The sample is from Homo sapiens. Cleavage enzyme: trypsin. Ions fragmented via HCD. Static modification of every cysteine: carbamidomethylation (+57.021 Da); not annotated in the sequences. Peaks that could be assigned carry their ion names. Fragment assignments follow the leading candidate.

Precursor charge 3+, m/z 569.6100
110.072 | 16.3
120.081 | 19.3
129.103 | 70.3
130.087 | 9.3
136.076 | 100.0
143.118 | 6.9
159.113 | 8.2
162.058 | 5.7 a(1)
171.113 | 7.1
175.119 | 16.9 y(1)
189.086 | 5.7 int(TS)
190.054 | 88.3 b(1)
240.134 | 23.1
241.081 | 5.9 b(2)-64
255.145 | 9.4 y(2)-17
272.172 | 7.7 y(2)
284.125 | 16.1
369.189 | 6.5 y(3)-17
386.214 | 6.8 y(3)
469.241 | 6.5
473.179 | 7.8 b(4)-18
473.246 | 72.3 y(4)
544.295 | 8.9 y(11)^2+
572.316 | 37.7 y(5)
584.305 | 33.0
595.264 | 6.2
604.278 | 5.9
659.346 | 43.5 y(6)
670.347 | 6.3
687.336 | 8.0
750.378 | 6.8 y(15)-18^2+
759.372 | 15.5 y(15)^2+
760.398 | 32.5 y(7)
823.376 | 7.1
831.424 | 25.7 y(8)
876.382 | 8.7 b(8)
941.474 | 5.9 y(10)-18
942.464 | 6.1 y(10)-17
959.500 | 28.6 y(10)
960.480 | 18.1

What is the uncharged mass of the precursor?
First m/z − 1.00728, then × 3: 1705.808 Da.

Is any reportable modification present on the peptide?
Yes, modified as follows: acetylation on the N-terminus and oxidation on M1.

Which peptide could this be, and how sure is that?
(ac)-M(ox)DSVEKGAATSVSNPR [very likely]

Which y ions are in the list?
y1, y2, y3, y4, y5, y6, y7, y8, y10, y11 and y15.

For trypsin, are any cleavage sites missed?
1: after K6.

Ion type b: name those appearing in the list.
b1 and b8.